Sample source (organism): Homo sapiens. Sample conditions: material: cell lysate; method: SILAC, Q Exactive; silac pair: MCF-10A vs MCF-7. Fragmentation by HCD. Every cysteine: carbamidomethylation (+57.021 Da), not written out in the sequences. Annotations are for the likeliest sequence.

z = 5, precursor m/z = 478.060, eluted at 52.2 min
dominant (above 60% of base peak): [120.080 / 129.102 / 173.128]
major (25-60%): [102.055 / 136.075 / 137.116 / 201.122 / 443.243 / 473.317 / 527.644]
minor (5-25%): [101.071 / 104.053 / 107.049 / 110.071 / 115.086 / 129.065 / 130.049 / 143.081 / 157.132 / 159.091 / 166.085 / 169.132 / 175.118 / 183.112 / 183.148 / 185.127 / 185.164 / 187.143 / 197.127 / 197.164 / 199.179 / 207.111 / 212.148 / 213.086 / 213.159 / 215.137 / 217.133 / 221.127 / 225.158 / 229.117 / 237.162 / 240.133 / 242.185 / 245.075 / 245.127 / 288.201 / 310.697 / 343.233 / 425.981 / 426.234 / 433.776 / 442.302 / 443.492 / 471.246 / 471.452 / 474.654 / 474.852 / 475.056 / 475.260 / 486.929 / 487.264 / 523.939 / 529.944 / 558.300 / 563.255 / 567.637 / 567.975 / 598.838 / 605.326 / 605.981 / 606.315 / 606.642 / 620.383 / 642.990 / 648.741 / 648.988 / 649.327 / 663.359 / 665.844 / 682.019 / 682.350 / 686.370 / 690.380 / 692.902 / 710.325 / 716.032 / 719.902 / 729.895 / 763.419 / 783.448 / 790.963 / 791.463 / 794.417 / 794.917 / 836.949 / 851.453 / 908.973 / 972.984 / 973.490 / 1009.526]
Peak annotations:
| m/z | ion |
|---|---|
| 102.055 | immonium E |
| 120.080 | immonium F |
| 136.075 | immonium Y |
| 175.118 | y1 |
| 225.158 | b2-NH3 |
| 237.162 | y4^2 |
| 242.185 | b2 |
| 288.201 | y2 |
| 310.697 | y5^2 |
| 343.233 | b3 |
| 442.302 | b4 |
| 473.317 | y4 |
| 474.654 | prec-NH3^5 |
| 474.852 | prec-NH3^5 iso1 |
| 475.056 | prec-NH3^5 iso2 |
| 475.260 | prec-NH3^5 iso3 |
| 486.929 | y11^3 |
| 487.264 | y11^3 iso1 |
| 529.944 | y12^3 |
| 567.637 | y13^3 |
| 567.975 | y13^3 iso1 |
| 605.981 | y14^3 |
| 606.315 | y14^3 iso1 |
| 620.383 | y5 |
| 648.988 | y15^3 |
| 649.327 | y15^3 iso1 |
| 665.844 | y10^2 |
| 682.019 | y16^3 |
| 682.350 | y16^3 iso1 |
| 686.370 | b6 |
| 729.895 | y11^2 |
| 783.448 | y6 |
| 794.417 | y12^2 |
| 794.917 | y12^2 iso1 |
| 972.984 | y15^2 |
| 973.490 | y15^2 iso1 |
Match: KLTVEDLEKERDFYFGKLR
P(correct): 99%
Also possible: -
Modifications: none
Chemical formula: C109H172N28O32
Calculated monoisotopic mass: 2385.2692 Da
Cleavages seen: 13 of 18
Protein match: Microtubule-associated protein RP/EB family member 1 (MAPRE1, Q15691)
Location: 204-222
Observed mass: 2385.264 Da